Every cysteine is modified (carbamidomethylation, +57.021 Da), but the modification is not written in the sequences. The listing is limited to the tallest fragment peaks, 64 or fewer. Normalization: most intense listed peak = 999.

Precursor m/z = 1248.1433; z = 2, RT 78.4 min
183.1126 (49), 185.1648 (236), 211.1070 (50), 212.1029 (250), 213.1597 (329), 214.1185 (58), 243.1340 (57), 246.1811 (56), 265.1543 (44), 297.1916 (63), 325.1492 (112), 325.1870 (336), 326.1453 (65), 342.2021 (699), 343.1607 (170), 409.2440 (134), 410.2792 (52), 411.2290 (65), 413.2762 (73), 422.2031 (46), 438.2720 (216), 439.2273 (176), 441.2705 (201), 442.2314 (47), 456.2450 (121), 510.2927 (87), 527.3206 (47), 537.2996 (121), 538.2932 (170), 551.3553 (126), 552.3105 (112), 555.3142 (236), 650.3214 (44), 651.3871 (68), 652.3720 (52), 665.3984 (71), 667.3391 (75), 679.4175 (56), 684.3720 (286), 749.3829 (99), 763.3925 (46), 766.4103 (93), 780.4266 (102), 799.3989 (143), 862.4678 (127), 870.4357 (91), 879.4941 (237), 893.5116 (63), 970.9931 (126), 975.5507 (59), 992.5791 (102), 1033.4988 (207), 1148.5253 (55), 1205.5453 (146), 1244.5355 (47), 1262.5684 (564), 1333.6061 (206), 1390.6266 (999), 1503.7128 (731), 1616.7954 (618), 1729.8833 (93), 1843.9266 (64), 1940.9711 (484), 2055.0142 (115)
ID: VIEVNPNIILGAGGDYADFQYVK
Reliability: 99%
Mods: none
Formula: C115H175N27O35
Monoisotopic mass: 2494.2744 Da
Precursor error: -0.9 ppm
Intensity explained: 88%
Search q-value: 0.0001
Protein match: Proteasome subunit beta (PSYICH_LOCUS11478, A0A9P0GIV4)
Position in protein: 80-102
Order not shown by the fragments: V1-I2, V22-K23
Interpreted peaks: y13 at 1390.6266, y14 at 1503.7128, b3 at 342.2021, y15 at 1616.7954, y11 at 1262.5684, y18 at 1940.9711, internal PNI at 325.1870, b2 at 213.1597, y5 at 684.3720, internal NP at 212.1029, b8 at 879.4941, a2 at 185.1648, b5 at 555.3142, internal PNII at 438.2720, y8 at 1033.4988, y12 at 1333.6061, b4 at 441.2705, internal NPNI at 439.2273, internal EVN at 343.1607, y10 at 1205.5453, y6 at 799.3989, y3 at 409.2440, b8-NH3 at 862.4678, y18(2+) at 970.9931, internal PNIIL at 551.3553, internal IEVN at 456.2450, y4 at 537.2996, y19 at 2055.0142, internal EVN-H2O at 325.1492, b9 at 992.5791, b7-NH3 at 749.3829, y16 at 1729.8833, b7 at 766.4103, y7 at 870.4357, y5-NH3 at 667.3391, a4 at 413.2762, internal NPN at 326.1453, y17 at 1843.9266, b9-NH3 at 975.5507, internal VN at 214.1185, internal IE at 243.1340, y2 at 246.1811, y9 at 1148.5253, b6 at 652.3720, a5 at 527.3206

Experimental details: The sample is from Psylliodes chrysocephalus. The sample: material: whole body, adult females (pool of 4). Enzyme: trypsin. MS/MS on Q Exactive, fragmentation by HCD.